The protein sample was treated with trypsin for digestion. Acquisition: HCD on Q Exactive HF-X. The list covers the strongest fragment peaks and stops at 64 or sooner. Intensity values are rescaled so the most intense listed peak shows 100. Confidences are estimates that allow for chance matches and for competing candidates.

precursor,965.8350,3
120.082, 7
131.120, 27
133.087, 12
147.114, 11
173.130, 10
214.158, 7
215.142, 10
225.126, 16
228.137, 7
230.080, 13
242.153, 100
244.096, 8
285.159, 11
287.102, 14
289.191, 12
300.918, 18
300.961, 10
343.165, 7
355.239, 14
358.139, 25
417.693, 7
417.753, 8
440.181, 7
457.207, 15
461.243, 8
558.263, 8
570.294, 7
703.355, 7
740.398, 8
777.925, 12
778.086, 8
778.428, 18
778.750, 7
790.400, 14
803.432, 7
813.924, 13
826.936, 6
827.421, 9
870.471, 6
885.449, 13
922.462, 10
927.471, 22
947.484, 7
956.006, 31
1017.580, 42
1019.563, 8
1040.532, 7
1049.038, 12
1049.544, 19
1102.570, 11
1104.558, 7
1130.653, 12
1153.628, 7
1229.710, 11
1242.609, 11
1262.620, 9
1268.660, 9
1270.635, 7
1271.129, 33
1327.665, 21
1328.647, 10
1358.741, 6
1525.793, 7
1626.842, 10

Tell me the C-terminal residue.
Lysine, K.

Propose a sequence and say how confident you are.
LQIGGSDQWGNITSGIDLIHSLEGN[Deamidated]AAK
Reliability: 0.98
Not ruled out: none close

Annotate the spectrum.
{"y1": 147.114, "y3": 289.191, "y5": 461.243, "y7": 703.355, "y8": 790.400, "y9": 927.471, "y10": 1040.532, "y11": 1153.628, "y12": 1268.660, "y15": 1525.793, "y16": 1626.842, "y16 2+": 813.924, "y17 2+": 870.471, "y19 2+": 956.006, "y20 2+": 1049.038, "y24 2+": 1242.609, "y25 2+": 1271.129, "y26 2+": 1327.665, "y26 3+": 885.449, "b2": 242.153, "b3": 355.239, "y19-NH3 2+": 947.484, "y21-NH3 2+": 1104.558, "y25-NH3 2+": 1262.620, "b2-NH3": 225.126, "a2": 214.158, "int IT": 215.142, "int NI": 228.137, "int DQ": 244.096, "int GNI": 285.159, "y20 2+ 13C": 1049.544}